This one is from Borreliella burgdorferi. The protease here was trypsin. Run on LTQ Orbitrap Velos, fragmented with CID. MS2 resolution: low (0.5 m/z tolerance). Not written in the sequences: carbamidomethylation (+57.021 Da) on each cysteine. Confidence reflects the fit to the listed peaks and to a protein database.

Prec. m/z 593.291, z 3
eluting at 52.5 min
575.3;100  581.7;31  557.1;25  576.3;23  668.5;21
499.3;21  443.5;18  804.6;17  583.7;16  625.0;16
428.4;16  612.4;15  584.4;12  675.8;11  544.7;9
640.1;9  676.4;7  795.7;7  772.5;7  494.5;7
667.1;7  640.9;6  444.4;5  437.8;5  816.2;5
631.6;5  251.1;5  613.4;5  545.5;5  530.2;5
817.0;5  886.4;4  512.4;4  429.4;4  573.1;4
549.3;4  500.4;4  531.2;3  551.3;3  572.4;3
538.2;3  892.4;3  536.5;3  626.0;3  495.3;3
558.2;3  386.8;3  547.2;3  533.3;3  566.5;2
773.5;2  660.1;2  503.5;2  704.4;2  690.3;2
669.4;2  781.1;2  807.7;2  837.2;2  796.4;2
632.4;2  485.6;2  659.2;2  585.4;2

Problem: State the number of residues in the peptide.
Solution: The peptide is 17 residues long.

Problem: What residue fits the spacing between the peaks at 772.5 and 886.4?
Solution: They sit 113.9 apart, and that matches asparagine (N) (residue mass 114.0).

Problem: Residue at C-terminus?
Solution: Lysine, written K.

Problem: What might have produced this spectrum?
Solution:
  AVSNASCTTNCLAPLAK - 0.99

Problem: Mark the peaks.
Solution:
668.5: y12++
499.3: y5
443.5: b5 or y8++
804.6: y15++
583.7: b11++
625.0: y11++
428.4: y4
612.4: y6
675.8: b13++
544.7: y10++
640.1: b12++
772.5: y7
613.4: y6 isotope
530.2: b6
886.4: y8
429.4: y4 isotope
500.4: y5 isotope
892.4: b9
690.3: b7